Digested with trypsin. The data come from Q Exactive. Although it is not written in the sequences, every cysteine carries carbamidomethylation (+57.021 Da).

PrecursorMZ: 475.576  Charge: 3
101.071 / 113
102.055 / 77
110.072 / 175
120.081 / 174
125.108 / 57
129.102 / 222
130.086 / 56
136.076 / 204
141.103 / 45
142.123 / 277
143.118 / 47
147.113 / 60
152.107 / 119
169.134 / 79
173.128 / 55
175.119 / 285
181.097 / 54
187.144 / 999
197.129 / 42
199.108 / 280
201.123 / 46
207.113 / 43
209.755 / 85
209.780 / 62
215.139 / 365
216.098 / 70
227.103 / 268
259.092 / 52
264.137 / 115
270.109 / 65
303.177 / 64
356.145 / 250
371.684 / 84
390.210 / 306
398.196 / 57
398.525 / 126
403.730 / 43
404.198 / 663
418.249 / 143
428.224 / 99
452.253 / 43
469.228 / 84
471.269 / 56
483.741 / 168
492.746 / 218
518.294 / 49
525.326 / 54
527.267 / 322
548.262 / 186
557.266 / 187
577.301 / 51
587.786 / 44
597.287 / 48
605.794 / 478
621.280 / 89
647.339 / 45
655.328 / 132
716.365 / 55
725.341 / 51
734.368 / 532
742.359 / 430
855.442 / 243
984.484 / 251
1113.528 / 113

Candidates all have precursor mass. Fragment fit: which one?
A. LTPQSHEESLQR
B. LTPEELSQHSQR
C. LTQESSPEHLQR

LTPEELSQHSQR (B). A count of matched b and y ions gives 6 for A, 16 for B and 5 for C.

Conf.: 0.99
Marked peaks: imm Q 101.071, imm E 102.055, imm H 110.072, LS-28 internal 173.128, y1 175.119, TP-18 internal 181.097, a2 187.144, b2-18 197.129, TP internal 199.108, LS internal 201.123, b2 215.139, SQ internal 216.098, PE internal 227.103, EE internal 259.092, y4^2+ 264.137, y2 303.177, PEE internal 356.145, y6^2+ 371.684, y3 390.210, y10^3+ 404.198, y7^2+ 428.224, PEEL internal 469.228, y8-18^2+ 483.741, y8^2+ 492.746, y4 527.267, y9-18^2+ 548.262, y9^2+ 557.266, y10-17^2+ 597.287, y10^2+ 605.794, y5 655.328, y6 742.359, y7 855.442, y8 984.484, y9 1113.528